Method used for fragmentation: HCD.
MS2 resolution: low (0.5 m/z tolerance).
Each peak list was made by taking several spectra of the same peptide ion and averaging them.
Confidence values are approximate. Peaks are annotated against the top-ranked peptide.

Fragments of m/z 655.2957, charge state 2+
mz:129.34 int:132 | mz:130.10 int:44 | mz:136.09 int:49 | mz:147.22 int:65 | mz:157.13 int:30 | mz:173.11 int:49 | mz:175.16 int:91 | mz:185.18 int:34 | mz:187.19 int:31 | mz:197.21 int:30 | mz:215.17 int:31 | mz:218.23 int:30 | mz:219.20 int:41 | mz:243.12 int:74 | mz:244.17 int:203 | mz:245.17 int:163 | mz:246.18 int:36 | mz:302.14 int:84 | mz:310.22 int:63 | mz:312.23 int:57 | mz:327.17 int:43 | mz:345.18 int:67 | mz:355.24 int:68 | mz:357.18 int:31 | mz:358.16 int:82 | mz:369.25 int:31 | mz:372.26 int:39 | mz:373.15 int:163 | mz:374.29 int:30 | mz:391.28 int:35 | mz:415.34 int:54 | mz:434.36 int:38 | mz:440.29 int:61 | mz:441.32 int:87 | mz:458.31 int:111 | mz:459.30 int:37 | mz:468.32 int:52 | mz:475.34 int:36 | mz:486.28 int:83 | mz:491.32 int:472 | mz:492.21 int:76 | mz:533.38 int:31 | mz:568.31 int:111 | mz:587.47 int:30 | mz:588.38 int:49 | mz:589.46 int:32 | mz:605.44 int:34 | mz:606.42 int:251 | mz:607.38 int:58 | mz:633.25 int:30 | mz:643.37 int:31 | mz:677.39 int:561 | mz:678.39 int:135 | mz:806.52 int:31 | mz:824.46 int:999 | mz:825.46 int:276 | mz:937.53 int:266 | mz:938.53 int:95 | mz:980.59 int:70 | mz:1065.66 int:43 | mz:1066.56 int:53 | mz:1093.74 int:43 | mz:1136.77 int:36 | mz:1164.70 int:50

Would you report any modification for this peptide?
The answer is no.

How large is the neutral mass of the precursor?
In daltons, 1308.577, from (m/z − 1.00728) × 2.

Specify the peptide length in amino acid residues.
13 residues.

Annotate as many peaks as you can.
[(175.16, "y1+"), (434.36, "y4+"), (491.32, "y5+"), (606.42, "y6+"), (677.39, "y7+"), (824.46, "y8+"), (937.53, "y9+"), (1066.56, "y10+"), (129.34, "b2+"), (244.17, "b3+"), (373.15, "b4+"), (486.28, "b5+"), (633.25, "b6+"), (157.13, "y1-H2O+"), (588.38, "y6-H2O+"), (806.52, "y8-H2O+"), (355.24, "b4-H2O+"), (468.32, "b5-H2O+"), (345.18, "a4+"), (458.31, "a5+"), (374.29, "b4+ 13C"), (492.21, "y5+ 13C"), (607.38, "y6+ 13C"), (678.39, "y7+ 13C"), (825.46, "y8+ 13C"), (938.53, "y9+ 13C")]

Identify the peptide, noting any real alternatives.
AGDELFADGGMAR, almost certain

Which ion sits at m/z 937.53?
m/z 937.53 = y9+; the last 9 residues (LFADGGMAR), charge 1+.

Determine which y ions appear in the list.
y1, y4, y5, y6, y7, y8, y9 and y10.

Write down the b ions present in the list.
b2, b3, b4, b5 and b6.